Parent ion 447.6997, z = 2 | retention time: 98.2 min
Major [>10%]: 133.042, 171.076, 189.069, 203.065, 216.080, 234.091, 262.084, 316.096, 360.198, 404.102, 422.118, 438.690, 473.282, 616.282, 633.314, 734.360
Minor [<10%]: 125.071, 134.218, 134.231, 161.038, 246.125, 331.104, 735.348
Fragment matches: 360.20 -> y4 | 473.28 -> y5 +I | 633.31 -> y6 +C(cam) | 734.36 -> y7 +T | 262.08 -> b2 +C(cam)T | 422.12 -> b3 +C(cam) | 616.28 -> y6-NH3 | 404.10 -> b3-H2O | 133.04 -> a1 | 234.09 -> a2 | 438.69 -> prec-H2O^2+
Hits:
#1 C(cam)TC(cam)IGAGR (very strong)
Modified residues: carbamidomethylation on C1 and carbamidomethylation on C3; Molecular formula: C33H59N13O12S2; Calculated mass: 893.3848 Da; Error: +0.1 ppm; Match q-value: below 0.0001; Protein match: Fibronectin (FN1, P02751); Location: 123-130; Organism: Homo sapiens; Measured neutral mass: 893.385 Da; Specificity: one end was not made by the enzyme

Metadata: Sample organism: Homo sapiens. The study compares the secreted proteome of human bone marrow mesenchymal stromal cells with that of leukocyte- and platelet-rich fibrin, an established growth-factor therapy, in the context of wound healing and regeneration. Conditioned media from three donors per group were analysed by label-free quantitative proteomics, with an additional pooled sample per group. The sample: material: L-PRF conditioned medium; extract: conditioned medium, 3 kDa ultrafiltration. Protease: trypsin. How were the spectra acquired? On LTQ Orbitrap Elite, using HCD.